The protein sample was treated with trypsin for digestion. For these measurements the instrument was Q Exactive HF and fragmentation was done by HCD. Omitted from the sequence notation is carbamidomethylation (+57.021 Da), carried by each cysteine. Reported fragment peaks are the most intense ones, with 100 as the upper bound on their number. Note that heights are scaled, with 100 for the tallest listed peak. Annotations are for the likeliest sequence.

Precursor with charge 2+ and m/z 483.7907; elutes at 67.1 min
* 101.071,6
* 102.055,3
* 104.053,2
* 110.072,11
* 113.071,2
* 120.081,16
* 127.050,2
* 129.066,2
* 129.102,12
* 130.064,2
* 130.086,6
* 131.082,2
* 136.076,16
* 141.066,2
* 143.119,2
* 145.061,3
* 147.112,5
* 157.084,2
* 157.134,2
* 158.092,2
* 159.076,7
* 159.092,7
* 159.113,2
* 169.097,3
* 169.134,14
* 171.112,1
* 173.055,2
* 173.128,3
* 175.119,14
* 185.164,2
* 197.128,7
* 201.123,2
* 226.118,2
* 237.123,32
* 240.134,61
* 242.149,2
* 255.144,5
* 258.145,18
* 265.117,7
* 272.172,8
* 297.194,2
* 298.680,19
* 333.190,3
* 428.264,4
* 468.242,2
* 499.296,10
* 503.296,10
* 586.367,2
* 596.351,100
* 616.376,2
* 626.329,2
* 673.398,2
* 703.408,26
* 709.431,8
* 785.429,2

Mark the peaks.
y1 +R = 175.119, y2 +P = 272.172, y4 +GV = 428.264, y5 +A = 499.296, y6^2+ +P = 298.680, y7 +L = 709.431, b2 +AS = 159.076, b3 +V = 258.145, y1-NH3 = 158.092, y2-NH3 = 255.144, b2-H2O = 141.066, b3-H2O = 240.134, a2 = 131.082, AG-CO internal = 101.071, AG internal = 129.066, PA internal = 169.097, VP-CO internal = 169.134, VP internal = 197.128, PAG internal = 226.118

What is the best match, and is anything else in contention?
1) ASVLPAGVPR, 0.99

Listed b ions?
b2 and b3.